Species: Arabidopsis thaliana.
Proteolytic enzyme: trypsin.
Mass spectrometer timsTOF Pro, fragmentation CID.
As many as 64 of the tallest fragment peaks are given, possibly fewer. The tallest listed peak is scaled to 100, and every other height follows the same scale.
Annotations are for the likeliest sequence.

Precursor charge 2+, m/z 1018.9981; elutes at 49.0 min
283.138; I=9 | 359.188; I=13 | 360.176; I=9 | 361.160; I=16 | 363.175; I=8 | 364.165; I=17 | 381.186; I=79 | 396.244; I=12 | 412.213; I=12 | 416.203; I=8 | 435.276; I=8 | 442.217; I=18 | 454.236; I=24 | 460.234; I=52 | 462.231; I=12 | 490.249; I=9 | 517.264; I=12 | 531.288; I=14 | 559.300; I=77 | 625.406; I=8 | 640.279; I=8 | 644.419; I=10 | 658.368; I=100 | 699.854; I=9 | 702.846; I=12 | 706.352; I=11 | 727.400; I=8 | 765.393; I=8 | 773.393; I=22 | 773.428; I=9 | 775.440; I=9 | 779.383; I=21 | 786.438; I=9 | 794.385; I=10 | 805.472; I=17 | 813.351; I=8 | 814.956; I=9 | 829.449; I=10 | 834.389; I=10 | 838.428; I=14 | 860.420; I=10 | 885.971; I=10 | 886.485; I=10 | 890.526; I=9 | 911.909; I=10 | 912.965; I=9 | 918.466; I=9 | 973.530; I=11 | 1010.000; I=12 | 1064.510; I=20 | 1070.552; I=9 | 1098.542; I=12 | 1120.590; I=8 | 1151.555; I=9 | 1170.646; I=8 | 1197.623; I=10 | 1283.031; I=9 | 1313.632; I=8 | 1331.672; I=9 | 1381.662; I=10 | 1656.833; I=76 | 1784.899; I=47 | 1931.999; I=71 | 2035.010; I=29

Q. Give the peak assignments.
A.
361.160 → b3
363.175 → y3-H2O
381.186 → y3
442.217 → b4-H2O
454.236 → PEVQ internal
460.234 → b4
559.300 → b5
658.368 → b6
706.352 → y6
773.393 → b7
779.383 → b14²⁺
886.485 → b8
1010.000 → p-H2O²⁺
1064.510 → y9
1331.672 → b12
1656.833 → b15
1784.899 → b16

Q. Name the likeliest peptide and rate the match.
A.
#1 VTC(+57.02)VVVDISKDDPEVQFS | 0.99

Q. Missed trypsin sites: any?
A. 1 left uncut: after K10.